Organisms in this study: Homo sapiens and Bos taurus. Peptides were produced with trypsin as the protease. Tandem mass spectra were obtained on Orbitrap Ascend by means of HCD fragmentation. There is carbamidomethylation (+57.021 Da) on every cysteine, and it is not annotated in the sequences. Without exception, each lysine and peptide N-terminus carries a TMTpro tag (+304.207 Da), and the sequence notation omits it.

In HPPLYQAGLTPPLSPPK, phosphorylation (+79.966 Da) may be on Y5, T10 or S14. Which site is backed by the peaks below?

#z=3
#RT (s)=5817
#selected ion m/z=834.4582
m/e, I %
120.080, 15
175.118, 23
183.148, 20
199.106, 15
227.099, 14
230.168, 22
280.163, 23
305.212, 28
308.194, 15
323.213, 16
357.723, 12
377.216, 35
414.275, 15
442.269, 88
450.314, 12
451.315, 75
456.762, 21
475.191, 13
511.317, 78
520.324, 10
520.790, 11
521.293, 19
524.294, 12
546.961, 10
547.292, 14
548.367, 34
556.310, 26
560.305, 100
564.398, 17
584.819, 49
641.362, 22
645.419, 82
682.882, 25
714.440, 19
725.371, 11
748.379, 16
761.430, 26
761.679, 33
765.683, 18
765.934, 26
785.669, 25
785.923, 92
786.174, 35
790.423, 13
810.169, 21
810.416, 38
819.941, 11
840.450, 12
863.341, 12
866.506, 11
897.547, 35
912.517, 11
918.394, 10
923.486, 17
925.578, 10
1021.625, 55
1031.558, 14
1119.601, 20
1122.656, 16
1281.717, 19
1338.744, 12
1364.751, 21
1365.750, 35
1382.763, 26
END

The site that agrees with y7^2 at 560.305, y7 at 1119.601 and b10 at 1382.763 is S14 and not T10. Ion evidence (y7^2 at 560.305, b8^2 at 584.819 and b10 at 1382.763) fits S14, not Y5. The modified residue is S14: HPPLYQAGLTPPLS[Phospho]PPK.

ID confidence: almost certain, 99%
Fragment ions: 451.315 -> y1 | 548.367 -> y2 | 645.419 -> y3 | 323.213 -> y3^2 | 1119.601 -> y7 | 560.305 -> y7^2 | 442.269 -> b1 | 912.517 -> b5 | 456.762 -> b5^2 | 520.790 -> b6^2 | 556.310 -> b7^2 | 584.819 -> b8^2 | 1281.717 -> b9 | 641.362 -> b9^2 | 1382.763 -> b10 | 714.440 -> y4-H3PO4 | 357.723 -> y4-H3PO4^2 | 1021.625 -> y7-H3PO4 | 511.317 -> y7-H3PO4^2 | 1364.751 -> b10-H2O | 682.882 -> b10-H2O^2 | 414.275 -> a1 | 199.106 -> TP internal | 308.194 -> PPL internal | 475.191 -> PPLS[Phospho] internal | 305.212 -> cleaved tag